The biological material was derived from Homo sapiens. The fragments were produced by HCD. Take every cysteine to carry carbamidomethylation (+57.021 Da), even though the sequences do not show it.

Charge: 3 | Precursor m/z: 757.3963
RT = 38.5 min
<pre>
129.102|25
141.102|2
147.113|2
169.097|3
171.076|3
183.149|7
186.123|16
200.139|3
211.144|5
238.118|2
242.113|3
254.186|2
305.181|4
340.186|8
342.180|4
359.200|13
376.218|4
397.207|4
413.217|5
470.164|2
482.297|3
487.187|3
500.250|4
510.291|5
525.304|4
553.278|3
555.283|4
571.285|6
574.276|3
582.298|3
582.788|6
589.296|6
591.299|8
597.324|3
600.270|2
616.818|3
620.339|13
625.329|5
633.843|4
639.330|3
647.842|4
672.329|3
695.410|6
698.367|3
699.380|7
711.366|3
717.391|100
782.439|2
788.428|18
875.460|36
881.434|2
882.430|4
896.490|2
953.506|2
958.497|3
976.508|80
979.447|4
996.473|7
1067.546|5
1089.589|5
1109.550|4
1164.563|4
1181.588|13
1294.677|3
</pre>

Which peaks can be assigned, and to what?
147.113 (y1+ +K), 305.181 (y3+ +SA), 376.218 (y4+ +A), 620.339 (y6+ +PF), 717.391 (y7+ +P), 359.200 (y7++), 788.428 (y8+ +A), 875.460 (y9+ +S), 976.508 (y10+ +T), 1089.589 (y11+ +I), 186.123 (b2+ +GK), 525.304 (b5+ +PLE), 695.410 (b7+ +GL), 782.439 (b8+ +S), 896.490 (b9+ +N), 953.506 (b10+ +G), 1067.546 (b11+ +N), 1181.588 (b12+ +N), 591.299 (b12++), 1294.677 (b13+ +I), 647.842 (b13++), 698.367 (b14++ +T), 129.102 (y1-H2O+), 200.139 (y2-H2O+), 699.380 (y7-H2O+), 958.497 (y10-H2O+), 169.097 (b2-NH3+), 1164.563 (b12-NH3+), 582.298 (b12-H2O++), 582.788 (b12-NH3++), 639.330 (b13-NH3++), 183.149 (internal PL-CO), 211.144 (internal PL), 340.186 (internal PLE), 342.180 (internal PPF), 397.207 (internal PLEG), 413.217 (internal APPF), 500.250 (internal PPFAS), 510.291 (internal PLEGL), 571.285 (internal PPFASA), 597.324 (internal PLEGLS)

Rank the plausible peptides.
1. GKPLEGLSNGNNITSAPPFASAK	0.99

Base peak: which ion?
Peak at m/z 717.391, assigned y7+: the last 7 residues (PPFASAK), charge 1+.

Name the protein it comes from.
Nuclear pore complex protein Nup50 (NUP50, Q9UKX7), residues 82 to 104.

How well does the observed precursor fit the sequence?
Taking 757.3974 as the calculated m/z, the error equals -1.4 ppm.